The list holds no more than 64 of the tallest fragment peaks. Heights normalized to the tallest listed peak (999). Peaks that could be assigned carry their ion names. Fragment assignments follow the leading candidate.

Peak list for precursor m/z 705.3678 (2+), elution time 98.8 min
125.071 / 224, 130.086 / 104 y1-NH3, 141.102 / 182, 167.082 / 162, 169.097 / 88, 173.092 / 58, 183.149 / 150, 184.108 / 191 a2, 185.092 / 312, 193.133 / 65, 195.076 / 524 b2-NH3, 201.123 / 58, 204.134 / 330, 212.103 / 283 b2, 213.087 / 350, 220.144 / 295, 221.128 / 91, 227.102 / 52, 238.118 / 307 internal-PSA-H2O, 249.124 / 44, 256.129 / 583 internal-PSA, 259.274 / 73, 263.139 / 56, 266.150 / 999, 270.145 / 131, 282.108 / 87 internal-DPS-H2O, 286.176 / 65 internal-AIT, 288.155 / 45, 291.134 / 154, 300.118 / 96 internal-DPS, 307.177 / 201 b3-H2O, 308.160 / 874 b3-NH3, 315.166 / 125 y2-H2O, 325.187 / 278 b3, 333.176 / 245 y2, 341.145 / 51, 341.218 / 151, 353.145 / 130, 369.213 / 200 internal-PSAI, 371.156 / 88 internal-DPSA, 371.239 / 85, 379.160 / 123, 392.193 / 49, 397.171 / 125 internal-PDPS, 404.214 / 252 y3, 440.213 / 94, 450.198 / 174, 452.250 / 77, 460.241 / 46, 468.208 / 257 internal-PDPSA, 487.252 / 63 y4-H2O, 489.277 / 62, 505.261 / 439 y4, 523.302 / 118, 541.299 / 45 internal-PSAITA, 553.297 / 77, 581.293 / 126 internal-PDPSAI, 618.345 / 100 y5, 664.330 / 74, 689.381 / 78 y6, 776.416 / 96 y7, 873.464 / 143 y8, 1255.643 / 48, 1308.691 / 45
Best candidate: NPLPDPSAITAE(+57.02)K [0.45]; else NPLPDPSAITAEK(+57.02) [0.30]

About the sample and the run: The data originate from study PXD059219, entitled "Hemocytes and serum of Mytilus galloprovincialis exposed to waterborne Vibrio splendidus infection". Taxon: Mytilus galloprovincialis. Sample details: run type: fraction series; material: hemocytes; tmt mix: 5 control and 5 Vibrio splendidus infected pools; fraction: high pH fraction 1. Peptides were produced with trypsin as the protease. Mass spectrometer used: LTQ Orbitrap Elite.